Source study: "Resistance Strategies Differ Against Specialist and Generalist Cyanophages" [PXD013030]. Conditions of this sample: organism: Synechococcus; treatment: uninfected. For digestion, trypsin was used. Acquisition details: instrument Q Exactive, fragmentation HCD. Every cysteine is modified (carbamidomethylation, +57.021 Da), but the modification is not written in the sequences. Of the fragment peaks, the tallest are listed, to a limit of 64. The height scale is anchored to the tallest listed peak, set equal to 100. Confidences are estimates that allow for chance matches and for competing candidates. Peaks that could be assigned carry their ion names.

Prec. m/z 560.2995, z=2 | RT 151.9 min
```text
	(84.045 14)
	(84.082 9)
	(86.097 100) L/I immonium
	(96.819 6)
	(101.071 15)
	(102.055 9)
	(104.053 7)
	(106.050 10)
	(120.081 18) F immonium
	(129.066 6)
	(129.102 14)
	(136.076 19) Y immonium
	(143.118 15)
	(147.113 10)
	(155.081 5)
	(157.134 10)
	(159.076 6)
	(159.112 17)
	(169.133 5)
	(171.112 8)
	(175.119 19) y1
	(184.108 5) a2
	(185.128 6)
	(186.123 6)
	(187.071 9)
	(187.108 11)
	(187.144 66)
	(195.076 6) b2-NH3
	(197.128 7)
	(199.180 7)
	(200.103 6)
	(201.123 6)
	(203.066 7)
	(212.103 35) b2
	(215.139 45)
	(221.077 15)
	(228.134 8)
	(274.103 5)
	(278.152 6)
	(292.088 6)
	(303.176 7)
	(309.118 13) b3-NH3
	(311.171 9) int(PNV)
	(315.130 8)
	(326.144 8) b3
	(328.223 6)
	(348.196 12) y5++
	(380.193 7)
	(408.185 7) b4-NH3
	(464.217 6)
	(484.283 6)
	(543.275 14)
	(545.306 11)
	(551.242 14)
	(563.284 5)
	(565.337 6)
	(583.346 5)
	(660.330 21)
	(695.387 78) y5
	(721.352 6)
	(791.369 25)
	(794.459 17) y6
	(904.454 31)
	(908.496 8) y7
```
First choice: NPNVPYFLR
Probability correct: 75%
Alternative assignments: none
Observed mass: 1118.584 Da
Probable co-eluting peptide: TLLMDLEQR, 2+, precursor 559.80. Ions: 215.14 b2 | 303.18 y2 | 328.22 b3 | 545.31 y4 | 660.33 y5 | 791.37 y6 | 904.45 y7